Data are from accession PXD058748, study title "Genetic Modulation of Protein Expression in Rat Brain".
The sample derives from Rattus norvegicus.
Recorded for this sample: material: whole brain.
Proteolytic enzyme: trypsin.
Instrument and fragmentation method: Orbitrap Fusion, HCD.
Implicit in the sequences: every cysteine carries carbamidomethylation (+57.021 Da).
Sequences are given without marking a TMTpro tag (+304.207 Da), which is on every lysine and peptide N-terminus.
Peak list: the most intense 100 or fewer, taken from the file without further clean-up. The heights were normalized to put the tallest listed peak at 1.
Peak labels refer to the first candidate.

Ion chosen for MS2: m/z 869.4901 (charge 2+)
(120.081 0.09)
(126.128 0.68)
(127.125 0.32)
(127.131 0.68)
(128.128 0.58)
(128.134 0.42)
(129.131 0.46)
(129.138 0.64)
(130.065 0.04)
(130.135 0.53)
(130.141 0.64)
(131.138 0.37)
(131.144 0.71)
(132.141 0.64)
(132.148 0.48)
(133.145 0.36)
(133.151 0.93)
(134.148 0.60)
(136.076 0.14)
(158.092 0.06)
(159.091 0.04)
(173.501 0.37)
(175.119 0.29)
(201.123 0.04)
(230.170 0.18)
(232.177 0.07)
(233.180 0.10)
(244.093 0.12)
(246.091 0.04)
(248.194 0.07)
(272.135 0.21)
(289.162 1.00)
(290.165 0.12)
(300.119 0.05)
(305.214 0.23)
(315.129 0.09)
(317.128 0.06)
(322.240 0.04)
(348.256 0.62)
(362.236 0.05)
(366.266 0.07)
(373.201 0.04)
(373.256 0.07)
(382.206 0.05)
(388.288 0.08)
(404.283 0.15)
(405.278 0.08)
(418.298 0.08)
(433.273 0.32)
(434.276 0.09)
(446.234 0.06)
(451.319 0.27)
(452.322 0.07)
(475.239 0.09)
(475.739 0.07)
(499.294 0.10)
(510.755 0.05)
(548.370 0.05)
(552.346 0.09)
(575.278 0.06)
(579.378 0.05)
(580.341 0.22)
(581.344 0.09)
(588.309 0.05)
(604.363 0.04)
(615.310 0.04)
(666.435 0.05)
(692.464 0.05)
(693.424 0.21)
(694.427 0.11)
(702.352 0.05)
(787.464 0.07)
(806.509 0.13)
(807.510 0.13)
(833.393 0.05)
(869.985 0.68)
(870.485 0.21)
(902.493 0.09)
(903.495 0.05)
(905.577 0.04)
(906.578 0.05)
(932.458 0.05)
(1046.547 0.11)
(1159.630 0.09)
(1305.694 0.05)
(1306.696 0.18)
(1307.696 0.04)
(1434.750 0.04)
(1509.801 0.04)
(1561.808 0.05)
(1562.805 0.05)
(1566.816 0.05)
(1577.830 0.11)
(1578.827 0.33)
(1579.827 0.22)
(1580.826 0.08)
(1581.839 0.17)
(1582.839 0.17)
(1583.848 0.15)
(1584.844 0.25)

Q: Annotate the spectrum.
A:
y1 175.12
y2 289.16
y5 588.31
y6 702.35
y7 833.39
y8 932.46
y11 1305.69
b1 433.27
b2 580.34
b3 693.42
b4 806.51
b5 905.58
y1-NH3 158.09
y2-NH3 272.14
a1 405.28
a2 552.35
int MNA 317.13
imm. F 120.08
intact tag 305.21
tag reporter 126.13
tag reporter 127.13
tag reporter 127.13
tag reporter 128.13
tag reporter 128.13
tag reporter 129.13
tag reporter 129.14
tag reporter 130.14
tag reporter 130.14
tag reporter 131.14
tag reporter 131.14
tag reporter 132.14
tag reporter 132.15
tag reporter 133.15
tag reporter 133.15
tag reporter 134.15
y2 isotope 290.17
b1 isotope 434.28
b2 isotope 581.34
b3 isotope 694.43
b4 isotope 807.51
b5 isotope 906.58

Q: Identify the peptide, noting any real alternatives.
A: QFILVMNALDNR
Assignment confidence: 90%
Also possible: none

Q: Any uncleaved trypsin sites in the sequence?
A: No missed sites.

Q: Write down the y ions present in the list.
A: y1, y2, y5, y6, y7, y8 and y11.

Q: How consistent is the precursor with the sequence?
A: The expected m/z is 869.4857, making the error +5.1 ppm.

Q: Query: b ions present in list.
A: b1, b2, b3, b4 and b5.